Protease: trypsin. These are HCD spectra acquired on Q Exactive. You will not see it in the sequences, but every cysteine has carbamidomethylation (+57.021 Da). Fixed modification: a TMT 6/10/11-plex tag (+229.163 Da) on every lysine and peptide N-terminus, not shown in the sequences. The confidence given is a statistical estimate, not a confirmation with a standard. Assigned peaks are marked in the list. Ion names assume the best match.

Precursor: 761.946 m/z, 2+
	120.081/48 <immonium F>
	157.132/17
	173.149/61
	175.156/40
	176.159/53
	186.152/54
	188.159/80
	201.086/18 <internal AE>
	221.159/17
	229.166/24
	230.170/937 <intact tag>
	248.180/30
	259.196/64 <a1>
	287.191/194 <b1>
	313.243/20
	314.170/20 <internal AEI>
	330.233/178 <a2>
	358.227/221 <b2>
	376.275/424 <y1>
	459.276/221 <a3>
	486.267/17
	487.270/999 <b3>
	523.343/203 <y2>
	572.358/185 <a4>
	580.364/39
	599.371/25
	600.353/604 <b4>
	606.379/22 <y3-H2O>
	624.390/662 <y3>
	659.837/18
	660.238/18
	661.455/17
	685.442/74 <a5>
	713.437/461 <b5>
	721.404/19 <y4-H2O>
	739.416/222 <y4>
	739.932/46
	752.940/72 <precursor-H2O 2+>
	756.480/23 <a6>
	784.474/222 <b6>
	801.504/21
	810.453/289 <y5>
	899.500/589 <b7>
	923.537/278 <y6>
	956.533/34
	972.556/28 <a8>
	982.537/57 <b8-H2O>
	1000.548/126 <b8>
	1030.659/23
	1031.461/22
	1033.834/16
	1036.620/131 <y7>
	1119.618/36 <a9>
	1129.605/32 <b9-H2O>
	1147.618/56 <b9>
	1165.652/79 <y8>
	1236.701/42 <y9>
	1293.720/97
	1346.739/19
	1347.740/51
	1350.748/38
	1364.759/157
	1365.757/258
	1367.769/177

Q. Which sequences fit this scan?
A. GAEILADTFK
Confidence: 0.99

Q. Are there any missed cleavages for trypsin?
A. Count: 0.

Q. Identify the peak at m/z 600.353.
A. The annotation at m/z 600.353 is b4, which stands for the first 4 residues (GAEI), charge 1+.